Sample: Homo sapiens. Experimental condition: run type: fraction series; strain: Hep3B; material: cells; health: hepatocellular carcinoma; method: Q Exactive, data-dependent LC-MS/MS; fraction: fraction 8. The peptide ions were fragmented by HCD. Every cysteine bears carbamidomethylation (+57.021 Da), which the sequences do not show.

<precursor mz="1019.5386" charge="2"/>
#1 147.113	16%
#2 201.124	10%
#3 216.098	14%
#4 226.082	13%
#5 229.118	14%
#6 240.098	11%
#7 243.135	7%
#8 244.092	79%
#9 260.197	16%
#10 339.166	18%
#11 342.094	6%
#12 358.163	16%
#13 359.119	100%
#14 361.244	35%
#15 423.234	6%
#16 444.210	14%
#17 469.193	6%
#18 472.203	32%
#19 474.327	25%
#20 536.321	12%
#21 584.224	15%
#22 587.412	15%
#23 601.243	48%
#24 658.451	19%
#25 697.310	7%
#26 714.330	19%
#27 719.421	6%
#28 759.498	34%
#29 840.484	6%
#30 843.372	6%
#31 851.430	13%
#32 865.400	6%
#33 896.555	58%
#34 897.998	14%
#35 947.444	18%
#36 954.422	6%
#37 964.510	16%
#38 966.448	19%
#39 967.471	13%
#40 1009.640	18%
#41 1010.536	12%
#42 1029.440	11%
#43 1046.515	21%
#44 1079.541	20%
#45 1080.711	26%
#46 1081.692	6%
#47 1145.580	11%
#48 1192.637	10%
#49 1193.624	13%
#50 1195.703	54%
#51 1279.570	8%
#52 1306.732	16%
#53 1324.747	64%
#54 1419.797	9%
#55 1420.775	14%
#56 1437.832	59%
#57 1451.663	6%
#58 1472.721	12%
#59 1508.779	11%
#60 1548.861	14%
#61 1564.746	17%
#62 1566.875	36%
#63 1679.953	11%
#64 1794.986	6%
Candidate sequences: {"NEDLELEDAIHTAILTLK": "very strong, 99%"}
Molecular formula: C89H148N22O32
Theoretical neutral mass: 2037.0630 Da
Precursor mass error: -0.2 ppm
Intensity explained: 77%
Backbone bonds with an ion: 15 of 17
Protein: Proteasome subunit alpha type-2 (PSMA2, P25787)
Location: 179-196
Species: Homo sapiens
Precursor neutral mass: 2037.063 Da
Identified fragments:
- y1, 147.11
- y2, 260.20
- y3, 361.24
- y4, 474.33
- y5, 587.41
- y6, 658.45
- y7, 759.50
- y8, 896.56
- y9, 1009.64
- y11, 1195.70
- y12, 1324.75
- y13, 1437.83
- y13²⁺, 719.42
- y14, 1566.88
- y15, 1679.95
- y15²⁺, 840.48
- y16, 1794.99
- y16²⁺, 898.00
- b2, 244.09
- b3, 359.12
- b4, 472.20
- b5, 601.24
- b6, 714.33
- b7, 843.37
- b9, 1029.44
- b11, 1279.57
- b13, 1451.66
- b14, 1564.75
- y12-H2O, 1306.73
- y14-H2O, 1548.86
- b2-H2O, 226.08
- b3-NH3, 342.09
- b5-NH3, 584.22
- b6-NH3, 697.31
- a2, 216.10
- a4, 444.21
- precursor-H2O²⁺, 1010.54
- internal DL-CO, 201.12
- internal DL, 229.12
- internal LE, 243.14
- internal EDL, 358.16
- internal AIHT, 423.23